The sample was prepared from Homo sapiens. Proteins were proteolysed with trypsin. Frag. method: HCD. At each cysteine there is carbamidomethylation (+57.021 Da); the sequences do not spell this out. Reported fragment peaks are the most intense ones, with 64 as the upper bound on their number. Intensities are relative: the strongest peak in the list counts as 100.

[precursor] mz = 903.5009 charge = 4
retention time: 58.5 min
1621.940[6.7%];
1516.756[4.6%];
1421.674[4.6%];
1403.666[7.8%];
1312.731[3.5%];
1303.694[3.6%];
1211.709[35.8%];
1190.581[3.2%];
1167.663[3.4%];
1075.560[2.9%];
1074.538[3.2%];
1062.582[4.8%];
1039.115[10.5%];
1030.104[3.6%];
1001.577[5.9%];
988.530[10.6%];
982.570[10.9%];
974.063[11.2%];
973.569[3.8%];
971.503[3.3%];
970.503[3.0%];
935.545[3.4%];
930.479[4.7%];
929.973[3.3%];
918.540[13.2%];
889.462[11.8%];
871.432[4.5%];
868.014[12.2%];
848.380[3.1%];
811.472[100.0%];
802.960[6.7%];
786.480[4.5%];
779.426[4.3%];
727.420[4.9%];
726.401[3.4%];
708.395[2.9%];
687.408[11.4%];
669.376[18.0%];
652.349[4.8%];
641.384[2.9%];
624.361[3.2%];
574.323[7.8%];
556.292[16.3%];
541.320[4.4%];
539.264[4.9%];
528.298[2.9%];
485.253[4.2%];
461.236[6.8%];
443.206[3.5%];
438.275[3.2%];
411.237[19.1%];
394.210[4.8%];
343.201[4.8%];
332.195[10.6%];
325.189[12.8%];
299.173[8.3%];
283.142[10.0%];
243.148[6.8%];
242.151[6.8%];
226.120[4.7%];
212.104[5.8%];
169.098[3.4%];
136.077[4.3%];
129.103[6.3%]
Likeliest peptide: LGQWAIGYVSSDGSILQTIPANKPLSQVLLEGQK
Match confidence: very high
Runners-up: -
Chemical formula: C163H264N42O50 | Calculated monoisotopic mass: 3609.9406 Da | Bond coverage: 22 of 33 | Protein: E3 ubiquitin-protein ligase CBL-C (CBLC, Q9ULV8) | Taxon: Homo sapiens | Order not fixed by the main ion series: L1-Q3, S11-S14, P20-A21, N22-K23, P24-L25, S26-Q27, G32-K34
Identified fragments:
332.20 → y3+
461.24 → y4+
574.32 → y5+
687.41 → y6+
786.48 → y7+
1001.58 → y9+
1211.71 → y11+
727.42 → y13++
1621.94 → y15+
811.47 → y15++
541.32 → y15+++
868.01 → y16++
918.54 → y17++
982.57 → y18++
1039.12 → y19++
299.17 → b3+
485.25 → b4+
556.29 → b5+
669.38 → b6+
726.40 → b7+
889.46 → b8+
988.53 → b9+
1075.56 → b10+
1421.67 → b14+
129.10 → y1-H2O+
802.96 → y15-NH3++
973.57 → y18-H2O++
974.06 → y18-NH3++
1030.10 → y19-H2O++
539.26 → b5-NH3+
652.35 → b6-NH3+
708.40 → b7-H2O+
971.50 → b9-NH3+
1403.67 → b14-H2O+
1516.76 → b15-H2O+
528.30 → a5+
641.38 → a6+
169.10 → int PA
242.15 → int LQ
243.15 → int NK
283.14 → int PAN
325.19 → int LQT-H2O
343.20 → int LQT
411.24 → int PANK
443.21 → int GQWA
136.08 → imm Y